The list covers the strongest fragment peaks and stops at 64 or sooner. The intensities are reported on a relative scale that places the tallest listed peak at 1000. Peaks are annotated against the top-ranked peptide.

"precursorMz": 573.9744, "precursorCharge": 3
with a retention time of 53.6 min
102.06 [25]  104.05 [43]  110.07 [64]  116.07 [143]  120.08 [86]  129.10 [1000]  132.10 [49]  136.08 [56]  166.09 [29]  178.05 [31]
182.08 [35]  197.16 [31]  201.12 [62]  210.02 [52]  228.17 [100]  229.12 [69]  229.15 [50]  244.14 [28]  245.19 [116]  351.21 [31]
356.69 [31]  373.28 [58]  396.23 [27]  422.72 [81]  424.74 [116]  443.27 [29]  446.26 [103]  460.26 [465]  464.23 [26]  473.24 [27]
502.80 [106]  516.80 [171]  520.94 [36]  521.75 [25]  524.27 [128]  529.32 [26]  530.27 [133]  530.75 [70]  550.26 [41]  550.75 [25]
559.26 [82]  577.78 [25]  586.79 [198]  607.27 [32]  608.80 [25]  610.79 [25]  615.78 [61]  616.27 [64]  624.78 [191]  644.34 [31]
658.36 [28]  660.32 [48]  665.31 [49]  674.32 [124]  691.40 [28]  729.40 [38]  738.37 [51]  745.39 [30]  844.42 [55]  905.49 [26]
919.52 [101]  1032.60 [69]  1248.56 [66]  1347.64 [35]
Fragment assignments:
m/z 132.10: y1
m/z 245.19: y2
m/z 373.28: y3
m/z 244.14: b2
m/z 443.27: b4
m/z 658.36: b6
m/z 729.40: b7
m/z 844.42: b8
m/z 422.72: b8^2
m/z 473.24: b9^2
m/z 530.75: b10^2
m/z 559.26: b11^2
m/z 1248.56: b12
m/z 624.78: b12^2
m/z 1347.64: b13
m/z 674.32: b13^2
m/z 738.37: b14^2
m/z 356.69: b7-NH3^2
m/z 464.23: b9-H2O^2
m/z 521.75: b10-H2O^2
m/z 550.26: b11-H2O^2
m/z 550.75: b11-NH3^2
m/z 615.78: b12-H2O^2
m/z 616.27: b12-NH3^2
m/z 665.31: b13-H2O^2
m/z 104.05: immonium M
Interpretation: SRAKTNADTDGMVKIL - 99%
Theoretical neutral mass: 1718.8985 Da | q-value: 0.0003 | Protein: Dihydrolipoyl dehydrogenase, mitochondrial (DLD, P09622) | Location: 427-442 | Measured neutral mass: 1718.901 Da | Specificity: one end was not made by the enzyme | Order taken from the database: S1-R2, A3-K4, T5-N6

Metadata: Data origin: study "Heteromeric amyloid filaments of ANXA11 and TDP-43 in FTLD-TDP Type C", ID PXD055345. The specimen is from Homo sapiens. Conditions of this sample: material: prefrontal cortex, sarkosyl-insoluble filament extract; clinical group: FTLD-TDP type C; extract: sarkosyl-insoluble, chymotrypsin digest; fraction: 3. Proteolysis was carried out with chymotrypsin. Precursors were fragmented using HCD; instrument: Q Exactive Plus.